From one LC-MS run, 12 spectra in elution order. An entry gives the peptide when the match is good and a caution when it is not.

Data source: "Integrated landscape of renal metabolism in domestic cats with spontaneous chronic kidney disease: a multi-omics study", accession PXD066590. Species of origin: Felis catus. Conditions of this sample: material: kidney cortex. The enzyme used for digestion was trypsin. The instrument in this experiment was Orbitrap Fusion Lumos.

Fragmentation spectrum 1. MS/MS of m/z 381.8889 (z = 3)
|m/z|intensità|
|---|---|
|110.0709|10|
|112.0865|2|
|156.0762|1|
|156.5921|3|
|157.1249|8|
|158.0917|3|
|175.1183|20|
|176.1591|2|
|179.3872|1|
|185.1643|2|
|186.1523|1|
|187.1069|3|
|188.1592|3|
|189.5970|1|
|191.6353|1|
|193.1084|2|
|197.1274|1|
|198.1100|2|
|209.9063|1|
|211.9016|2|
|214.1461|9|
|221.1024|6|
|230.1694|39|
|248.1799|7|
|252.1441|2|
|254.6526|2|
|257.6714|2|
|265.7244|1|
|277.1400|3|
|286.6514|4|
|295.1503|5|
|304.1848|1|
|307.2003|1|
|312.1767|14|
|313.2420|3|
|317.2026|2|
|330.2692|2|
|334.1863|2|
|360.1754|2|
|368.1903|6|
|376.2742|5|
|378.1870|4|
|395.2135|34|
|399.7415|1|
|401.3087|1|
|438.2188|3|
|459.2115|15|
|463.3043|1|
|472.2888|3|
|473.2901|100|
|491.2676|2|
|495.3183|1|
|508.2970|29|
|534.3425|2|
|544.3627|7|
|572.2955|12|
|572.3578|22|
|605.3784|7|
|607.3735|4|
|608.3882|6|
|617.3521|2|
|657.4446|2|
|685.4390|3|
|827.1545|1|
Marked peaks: 110.0709 [H immonium], 112.0865 [R-NH3 immonium], 156.5921 [y2^2], 158.0917 [y1-NH3], 175.1183 [y1], 230.1694 [whole tag], 254.6526 [y4-CH4SO^2], 286.6514 [y4^2], 295.1503 [y2-NH3], 312.1767 [y2], 330.2692 [a1], 395.2135 [y3-CH4SO], 459.2115 [y3], 473.2901 [b2], 508.2970 [y4-CH4SO], 544.3627 [a3], 572.2955 [y4], 572.3578 [b3], 657.4446 [a4], 685.4390 [b4]
Candidates: {"K(+229.16)DVLM(+15.99)HR": "tentative"}
Precursor neutral mass: 1142.645 Da

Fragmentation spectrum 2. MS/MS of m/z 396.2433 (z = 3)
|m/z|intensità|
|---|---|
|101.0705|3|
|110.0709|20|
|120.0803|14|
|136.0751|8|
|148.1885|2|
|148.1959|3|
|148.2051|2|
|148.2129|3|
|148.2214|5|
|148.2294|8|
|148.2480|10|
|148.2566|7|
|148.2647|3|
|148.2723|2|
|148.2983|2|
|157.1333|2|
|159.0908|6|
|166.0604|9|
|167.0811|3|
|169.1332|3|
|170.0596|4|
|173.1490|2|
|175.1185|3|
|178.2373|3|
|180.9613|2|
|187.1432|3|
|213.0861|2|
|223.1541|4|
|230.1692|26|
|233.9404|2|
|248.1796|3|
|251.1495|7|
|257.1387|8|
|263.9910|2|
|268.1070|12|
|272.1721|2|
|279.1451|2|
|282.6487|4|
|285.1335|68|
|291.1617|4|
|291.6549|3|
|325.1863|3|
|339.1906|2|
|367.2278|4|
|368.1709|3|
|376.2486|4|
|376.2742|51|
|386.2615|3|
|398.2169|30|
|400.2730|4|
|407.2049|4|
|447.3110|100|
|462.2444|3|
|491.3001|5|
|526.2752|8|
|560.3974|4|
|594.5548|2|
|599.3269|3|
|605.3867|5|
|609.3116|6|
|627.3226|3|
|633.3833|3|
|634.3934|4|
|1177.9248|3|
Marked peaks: 101.0705 [Q immonium], 110.0709 [H immonium], 120.0803 [F immonium], 223.1541 [internal HI-CO], 230.1692 [whole tag], 251.1495 [internal HI], 257.1387 [a2], 285.1335 [b2], 376.2742 [y1], 398.2169 [b3], 447.3110 [y2], 526.2752 [b4], 560.3974 [y3], 599.3269 [a5], 609.3116 [b5-H2O], 627.3226 [b5]
Candidates: {"FHIQTIAK(+229.16)": "confident"}
Formula: C53[13C]4H92N13[15N]O13 | Calculated mass: 1185.7073 Da | Mass error: +0.7 ppm | Intensity explained: 66% | Protein match: Acyl-coenzyme A oxidase (ACOX2, A0ABI7YSE2) | Location: 85-92 | Organism: Felis catus | Precursor neutral mass: 1185.708 Da

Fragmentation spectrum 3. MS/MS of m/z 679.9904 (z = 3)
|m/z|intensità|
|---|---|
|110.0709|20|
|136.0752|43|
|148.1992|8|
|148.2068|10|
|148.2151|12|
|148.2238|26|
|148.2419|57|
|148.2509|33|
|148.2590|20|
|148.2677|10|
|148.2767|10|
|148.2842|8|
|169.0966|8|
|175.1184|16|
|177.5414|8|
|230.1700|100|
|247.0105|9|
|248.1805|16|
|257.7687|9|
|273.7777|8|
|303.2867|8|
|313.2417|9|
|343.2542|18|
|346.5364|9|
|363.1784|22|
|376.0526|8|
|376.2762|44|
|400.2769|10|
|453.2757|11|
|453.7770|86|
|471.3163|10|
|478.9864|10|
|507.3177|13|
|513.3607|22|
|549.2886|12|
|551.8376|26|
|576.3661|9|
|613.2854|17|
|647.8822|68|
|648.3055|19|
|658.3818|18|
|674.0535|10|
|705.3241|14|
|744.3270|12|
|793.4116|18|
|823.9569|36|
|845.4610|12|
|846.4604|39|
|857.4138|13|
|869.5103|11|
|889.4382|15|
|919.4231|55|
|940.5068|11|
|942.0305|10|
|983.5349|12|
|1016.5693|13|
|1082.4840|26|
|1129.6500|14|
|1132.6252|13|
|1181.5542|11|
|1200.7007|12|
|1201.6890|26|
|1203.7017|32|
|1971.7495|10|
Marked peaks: 110.0709 [H immonium], 136.0752 [Y immonium], 175.1184 [y1], 230.1700 [whole tag], 549.2886 [y5-CH4SO], 613.2854 [y5], 648.3055 [b4], 705.3241 [b5], 744.3270 [y6], 793.4116 [y7-CH4SO], 857.4138 [y7], 919.4231 [b7], 1082.4840 [b8], 1181.5542 [b9]
Candidates: {"(+229.16)-SSEN(+0.98)GVDYVIMGM(+15.99)PHR": "fairly confident"}
Formula: C83[13C]4H137N22[15N]O29S2 | Calculated mass: 2036.9499 Da | Mass error: -0.2 ppm | Intensity explained: 29% | Protein match: 2-oxoglutarate dehydrogenase complex component E1 (OGDH, A0ABI7XWC9) | Location: 489-504 | Organism: Felis catus | Precursor neutral mass: 2036.949 Da

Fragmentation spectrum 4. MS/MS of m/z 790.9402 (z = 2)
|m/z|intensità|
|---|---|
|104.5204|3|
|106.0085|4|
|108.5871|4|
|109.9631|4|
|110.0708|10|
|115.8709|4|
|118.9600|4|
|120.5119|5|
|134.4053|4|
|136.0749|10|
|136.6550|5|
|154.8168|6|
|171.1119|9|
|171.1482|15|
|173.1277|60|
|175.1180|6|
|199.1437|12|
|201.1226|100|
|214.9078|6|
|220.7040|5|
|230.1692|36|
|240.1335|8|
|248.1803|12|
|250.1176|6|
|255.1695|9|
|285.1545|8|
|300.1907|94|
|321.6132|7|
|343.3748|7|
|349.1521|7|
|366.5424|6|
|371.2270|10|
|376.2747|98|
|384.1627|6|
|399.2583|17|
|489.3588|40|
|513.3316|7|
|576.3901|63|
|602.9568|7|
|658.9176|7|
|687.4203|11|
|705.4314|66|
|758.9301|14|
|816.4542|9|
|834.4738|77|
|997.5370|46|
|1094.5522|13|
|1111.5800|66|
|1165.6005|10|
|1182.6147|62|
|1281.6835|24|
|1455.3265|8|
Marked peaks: 136.0749 [Y immonium], 171.1119 [internal VA], 171.1482 [internal VV-CO], 173.1277 [a2], 199.1437 [internal VV], 201.1226 [b2], 230.1692 [whole tag], 285.1545 [internal VAN], 300.1907 [b3], 349.1521 [internal ANY], 376.2747 [y1], 399.2583 [b4], 489.3588 [y2], 576.3901 [y3], 687.4203 [y4-H2O], 705.4314 [y4], 834.4738 [y5], 997.5370 [y6], 1094.5522 [y7-NH3], 1111.5800 [y7], 1182.6147 [y8], 1281.6835 [y9]
Candidates: {"SIVVANYEESIK(+229.16)": "confident"}
Formula: C68[13C]4H118N15[15N]O23 | Calculated mass: 1579.8660 Da | Mass error: -0.1 ppm | Intensity explained: 82% | Protein match: 4-hydroxyphenylpyruvate dioxygenase (HPD, A0ABI7Z1G3) | Location: 226-237 | Organism: Felis catus | Precursor neutral mass: 1579.866 Da

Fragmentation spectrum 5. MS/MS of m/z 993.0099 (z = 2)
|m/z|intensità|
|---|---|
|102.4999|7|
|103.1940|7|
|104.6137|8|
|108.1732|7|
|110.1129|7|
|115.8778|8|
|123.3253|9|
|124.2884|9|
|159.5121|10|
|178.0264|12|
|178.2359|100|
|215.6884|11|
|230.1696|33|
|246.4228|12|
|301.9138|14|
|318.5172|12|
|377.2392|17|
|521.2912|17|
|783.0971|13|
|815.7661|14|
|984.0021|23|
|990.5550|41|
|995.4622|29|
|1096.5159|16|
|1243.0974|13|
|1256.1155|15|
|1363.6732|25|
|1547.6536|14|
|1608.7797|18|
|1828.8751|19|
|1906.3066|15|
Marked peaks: 230.1696 [whole tag], 377.2392 [b1], 521.2912 [b3], 984.0021 [prec-H2O^2], 990.5550 [y10], 995.4622 [b8], 1096.5159 [b9], 1363.6732 [y14], 1608.7797 [y17]
Candidates: {"(+229.16)-FSGTNSGN(+0.98)TATLTISGAR": "leaning"}
Precursor neutral mass: 1984.005 Da

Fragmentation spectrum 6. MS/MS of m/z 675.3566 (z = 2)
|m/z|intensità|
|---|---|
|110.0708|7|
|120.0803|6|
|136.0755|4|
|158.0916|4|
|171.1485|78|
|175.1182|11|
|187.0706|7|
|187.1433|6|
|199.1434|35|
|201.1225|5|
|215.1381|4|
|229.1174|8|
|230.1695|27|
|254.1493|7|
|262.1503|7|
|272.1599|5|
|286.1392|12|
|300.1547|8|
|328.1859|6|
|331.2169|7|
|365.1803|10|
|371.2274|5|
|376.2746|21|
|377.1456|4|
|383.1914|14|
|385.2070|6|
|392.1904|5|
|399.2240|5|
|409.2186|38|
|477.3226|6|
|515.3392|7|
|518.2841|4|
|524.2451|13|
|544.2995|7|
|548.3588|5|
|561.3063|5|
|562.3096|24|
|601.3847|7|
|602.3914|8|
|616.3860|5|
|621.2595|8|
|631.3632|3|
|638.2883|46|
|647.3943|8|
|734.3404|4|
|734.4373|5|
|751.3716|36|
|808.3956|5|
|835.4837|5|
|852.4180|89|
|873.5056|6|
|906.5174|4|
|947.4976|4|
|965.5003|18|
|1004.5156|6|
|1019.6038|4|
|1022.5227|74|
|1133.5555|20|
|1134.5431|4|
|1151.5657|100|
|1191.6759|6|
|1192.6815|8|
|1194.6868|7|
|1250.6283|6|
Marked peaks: 120.0803 [F immonium], 158.0916 [y1-NH3], 171.1485 [a2], 175.1182 [y1], 187.0706 [internal EG], 187.1433 [internal LT-CO], 199.1434 [b2], 201.1225 [internal VE-CO], 215.1381 [internal LT], 229.1174 [internal VE], 254.1493 [internal GLT-H2O], 262.1503 [y2], 272.1599 [internal GLT], 286.1392 [internal VEG], 300.1547 [internal EGL], 328.1859 [b3], 377.1456 [internal NDF], 385.2070 [b4], 392.1904 [y3-NH3], 399.2240 [internal VEGL], 409.2186 [y3], 524.2451 [y4], 621.2595 [y5-NH3], 638.2883 [y5], 734.3404 [y6-NH3], 751.3716 [y6], 852.4180 [y7], 947.4976 [y8-H2O], 965.5003 [y8], 1004.5156 [y9-H2O], 1022.5227 [y9], 1133.5555 [y10-H2O], 1134.5431 [y10-NH3], 1151.5657 [y10], 1250.6283 [y11]
Candidates: {"VVEGLTINDFSR": "confident"}
Formula: C59H96N16O20 | Calculated mass: 1348.6987 Da | Mass error: -0.0 ppm | Intensity explained: 75% | Protein match: Malate dehydrogenase, cytoplasmic (MDH1, Q7YRU4) | Location: 299-310 | Organism: Felis catus | Precursor neutral mass: 1348.699 Da

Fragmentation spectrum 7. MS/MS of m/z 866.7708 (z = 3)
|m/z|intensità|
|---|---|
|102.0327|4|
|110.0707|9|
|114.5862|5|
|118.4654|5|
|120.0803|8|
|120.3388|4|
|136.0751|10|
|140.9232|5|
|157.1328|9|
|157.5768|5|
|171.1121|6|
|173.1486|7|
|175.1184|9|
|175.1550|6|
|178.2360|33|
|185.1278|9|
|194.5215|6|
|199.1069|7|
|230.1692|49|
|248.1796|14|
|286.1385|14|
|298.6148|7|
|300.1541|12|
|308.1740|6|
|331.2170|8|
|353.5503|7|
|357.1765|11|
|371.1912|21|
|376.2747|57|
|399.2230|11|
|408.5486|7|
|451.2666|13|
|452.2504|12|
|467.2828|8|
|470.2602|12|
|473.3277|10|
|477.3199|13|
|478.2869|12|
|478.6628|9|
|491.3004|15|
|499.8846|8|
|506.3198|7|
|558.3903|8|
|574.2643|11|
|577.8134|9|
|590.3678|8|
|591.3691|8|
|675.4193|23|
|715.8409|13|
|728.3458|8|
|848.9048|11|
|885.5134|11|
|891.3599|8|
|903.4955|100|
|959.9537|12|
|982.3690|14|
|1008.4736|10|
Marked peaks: 157.1328 [a2], 185.1278 [b2], 230.1692 [whole tag], 286.1385 [internal VDA], 300.1541 [internal DAL], 376.2747 [y1], 399.2230 [b4], 452.2504 [y6^2], 470.2602 [b5], 491.3004 [y2], 590.3678 [y3], 903.4955 [y6], 959.9537 [y15^2], 1008.4736 [y16^2]
Candidates: {"AIVDALPPPC(+57.02)ESAC(+57.02)TIPTDVDK(+229.16)": "fairly confident"}
Formula: C109[13C]4H185N26[15N]O38S2 | Calculated mass: 2597.2920 Da | Mass error: -0.5 ppm | Intensity explained: 44% | Protein match: inorganic diphosphatase (PPA1, A0ABI7YW96) | Location: 261-282 | Organism: Felis catus | Precursor neutral mass: 2597.291 Da

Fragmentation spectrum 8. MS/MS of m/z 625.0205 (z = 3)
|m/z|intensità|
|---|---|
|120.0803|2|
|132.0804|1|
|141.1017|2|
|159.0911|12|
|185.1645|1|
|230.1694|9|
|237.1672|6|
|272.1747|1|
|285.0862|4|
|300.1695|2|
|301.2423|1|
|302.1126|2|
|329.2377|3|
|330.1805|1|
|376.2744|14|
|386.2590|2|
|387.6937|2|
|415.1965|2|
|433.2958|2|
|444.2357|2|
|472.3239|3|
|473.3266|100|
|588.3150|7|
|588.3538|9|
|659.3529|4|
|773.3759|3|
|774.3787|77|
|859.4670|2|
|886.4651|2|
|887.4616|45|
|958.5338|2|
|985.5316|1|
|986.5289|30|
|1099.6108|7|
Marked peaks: 159.0911 [W immonium], 230.1694 [whole tag], 237.1672 [y2^2], 272.1747 [internal IW-CO], 300.1695 [internal IW], 301.2423 [a1], 302.1126 [internal WD], 329.2377 [b1], 376.2744 [y1], 386.2590 [b2], 415.1965 [internal IWD], 473.3266 [y2], 588.3150 [b4], 588.3538 [y3], 659.3529 [b5], 774.3787 [b6], 859.4670 [a7], 887.4616 [b7], 958.5338 [a8], 986.5289 [b8], 1099.6108 [b9]
Candidates: {"(+229.16)-VGSDADIVIWDPK(+229.16)": "confident"}
Formula: C80[13C]8H139N17[15N]2O25 | Calculated mass: 1872.0399 Da | Mass error: -0.1 ppm | Intensity explained: 92% | Protein match: Dihydropyrimidinase (DPYS, I4DDA6) | Location: 397-409 | Organism: Felis catus | Precursor neutral mass: 1872.040 Da | Cleavage: one end was not made by the enzyme

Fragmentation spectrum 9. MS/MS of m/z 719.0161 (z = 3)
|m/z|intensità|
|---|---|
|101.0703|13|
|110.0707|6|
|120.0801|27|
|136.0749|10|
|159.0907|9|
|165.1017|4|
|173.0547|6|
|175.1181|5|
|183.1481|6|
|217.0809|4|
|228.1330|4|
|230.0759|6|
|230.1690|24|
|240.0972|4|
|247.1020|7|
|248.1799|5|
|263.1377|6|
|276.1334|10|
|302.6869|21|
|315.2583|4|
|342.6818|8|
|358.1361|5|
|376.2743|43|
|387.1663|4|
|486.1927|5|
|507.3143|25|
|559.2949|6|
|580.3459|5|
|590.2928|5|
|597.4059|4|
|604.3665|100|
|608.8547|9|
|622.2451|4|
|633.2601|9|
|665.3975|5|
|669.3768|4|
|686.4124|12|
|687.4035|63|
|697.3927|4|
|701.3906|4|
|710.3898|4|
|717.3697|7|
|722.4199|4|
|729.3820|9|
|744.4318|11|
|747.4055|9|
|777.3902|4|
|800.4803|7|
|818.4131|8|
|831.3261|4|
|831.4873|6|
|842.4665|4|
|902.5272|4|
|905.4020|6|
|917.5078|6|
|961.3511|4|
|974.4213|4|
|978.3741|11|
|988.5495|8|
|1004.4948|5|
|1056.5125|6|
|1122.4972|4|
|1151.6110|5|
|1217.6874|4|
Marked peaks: 101.0703 [Q immonium], 120.0801 [F immonium], 173.0547 [b2], 217.0809 [internal SE], 228.1330 [internal LN], 230.0759 [b3], 230.1690 [whole tag], 276.1334 [internal QF], 302.6869 [y3^2], 358.1361 [b4], 376.2743 [y1], 486.1927 [b5], 507.3143 [y2], 604.3665 [y3], 633.2601 [b6], 831.3261 [b8-H2O], 831.4873 [y5], 902.5272 [y6], 961.3511 [b9-NH3], 978.3741 [b9]
Candidates: {"DGGQQFSEEFQALNPMK(+229.16)": "confident"}
Formula: C91[13C]4H144N23[15N]O31S | Calculated mass: 2154.0255 Da | Mass error: +0.5 ppm | Intensity explained: 51% | Protein match: maleylacetoacetate isomerase (GSTZ1, A0ABI7ZNH4) | Location: 42-58 | Organism: Felis catus | Precursor neutral mass: 2154.026 Da

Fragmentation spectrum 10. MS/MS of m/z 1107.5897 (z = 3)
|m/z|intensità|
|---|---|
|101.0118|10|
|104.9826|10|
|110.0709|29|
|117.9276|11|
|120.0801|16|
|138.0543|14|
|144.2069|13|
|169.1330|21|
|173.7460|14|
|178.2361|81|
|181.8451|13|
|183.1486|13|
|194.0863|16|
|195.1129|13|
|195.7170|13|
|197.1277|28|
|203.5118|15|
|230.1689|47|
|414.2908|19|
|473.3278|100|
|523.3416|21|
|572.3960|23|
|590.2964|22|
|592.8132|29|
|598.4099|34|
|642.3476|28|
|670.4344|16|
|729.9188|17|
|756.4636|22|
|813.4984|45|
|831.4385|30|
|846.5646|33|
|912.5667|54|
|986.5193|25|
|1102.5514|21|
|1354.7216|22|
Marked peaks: 110.0709 [H immonium], 120.0801 [F immonium], 230.1689 [whole tag], 473.3278 [y2], 572.3960 [y3], 590.2964 [b4], 831.4385 [b7]
Candidates: {"(+229.16)-SGTDGAIALTGVDEAYTLEEFQHLVPK(+229.16) selected as M+1": "tentative"}
Precursor neutral mass: 3319.747 Da (M+1 peak)

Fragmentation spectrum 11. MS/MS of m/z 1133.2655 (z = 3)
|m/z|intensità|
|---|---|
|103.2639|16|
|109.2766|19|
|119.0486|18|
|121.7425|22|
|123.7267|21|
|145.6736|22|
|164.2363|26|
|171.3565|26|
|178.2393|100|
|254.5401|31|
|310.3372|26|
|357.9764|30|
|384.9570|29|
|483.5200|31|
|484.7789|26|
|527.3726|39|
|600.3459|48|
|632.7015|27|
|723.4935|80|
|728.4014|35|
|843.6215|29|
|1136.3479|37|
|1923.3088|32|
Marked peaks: 527.3726 [b3], 600.3459 [y5], 723.4935 [b5], 728.4014 [y6]
Candidates: {"(+229.16)-ALLPVPDQEGPEEFYVLSEAALAQPQSLR selected as M+1": "tentative", "(+229.16)-ALLPVPDQ(+0.98)EGPEEFYVLSEAALAQPQSLR": "doubtful"}
Precursor neutral mass: 3396.775 Da (M+1 peak)

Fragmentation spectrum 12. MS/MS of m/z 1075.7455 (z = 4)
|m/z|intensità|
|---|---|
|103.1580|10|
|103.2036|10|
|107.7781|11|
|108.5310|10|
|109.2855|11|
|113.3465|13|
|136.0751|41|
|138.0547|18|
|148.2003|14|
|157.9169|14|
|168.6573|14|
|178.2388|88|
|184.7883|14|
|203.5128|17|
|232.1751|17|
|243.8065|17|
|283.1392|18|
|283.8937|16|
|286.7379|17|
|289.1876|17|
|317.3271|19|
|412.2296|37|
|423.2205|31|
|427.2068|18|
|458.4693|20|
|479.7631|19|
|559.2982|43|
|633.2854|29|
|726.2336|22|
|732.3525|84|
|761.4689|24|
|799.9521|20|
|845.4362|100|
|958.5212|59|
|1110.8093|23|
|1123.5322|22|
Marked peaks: 136.0751 [Y immonium], 412.2296 [y4-CH4SO], 559.2982 [y5-CH4SO], 633.2854 [b4], 732.3525 [b5], 845.4362 [b6], 958.5212 [b7]
Candidates: {"(+229.16)-DC(+57.02)AGVILYSAEC(+57.02)ATQVALDGIQC(+57.02)FGAN(+0.98)GYINDFPM(+15.99)GR": "tentative", "(+229.16)-DC(+57.02)AGVILYSAEC(+57.02)ATQVALDGIQC(+57.02)FGANGYIN(+0.98)DFPM(+15.99)GR": "doubtful"}
Precursor neutral mass: 4298.953 Da